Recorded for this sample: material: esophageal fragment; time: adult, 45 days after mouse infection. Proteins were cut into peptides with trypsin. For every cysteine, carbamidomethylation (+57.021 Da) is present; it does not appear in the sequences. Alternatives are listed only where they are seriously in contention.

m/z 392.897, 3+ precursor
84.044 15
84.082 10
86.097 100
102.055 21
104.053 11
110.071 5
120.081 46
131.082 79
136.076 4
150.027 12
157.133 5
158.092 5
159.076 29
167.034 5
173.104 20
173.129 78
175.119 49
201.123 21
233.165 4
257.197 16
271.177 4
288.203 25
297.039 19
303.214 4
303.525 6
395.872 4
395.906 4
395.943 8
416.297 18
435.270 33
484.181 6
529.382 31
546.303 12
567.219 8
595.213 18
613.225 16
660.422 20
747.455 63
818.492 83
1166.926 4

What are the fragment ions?
84.082 K-NH3 immonium
86.097 L/I immonium
104.053 M immonium
131.082 a2
158.092 y1-NH3
159.076 b2
173.129 internal SL-CO
175.119 y1
201.123 internal SL
303.214 y2
416.297 y3
529.382 y4
660.422 y5
747.455 y6
818.492 y7

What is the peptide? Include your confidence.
{"SASLASMLLKR": "99%"}

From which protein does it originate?
Niemann-pick C1 (NPC1) (A0A3Q0KEP8), residues 85 to 95.

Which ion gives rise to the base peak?
Ion: L/I immonium. m/z: 86.097. Corresponds to the immonium ion of leucine or isoleucine.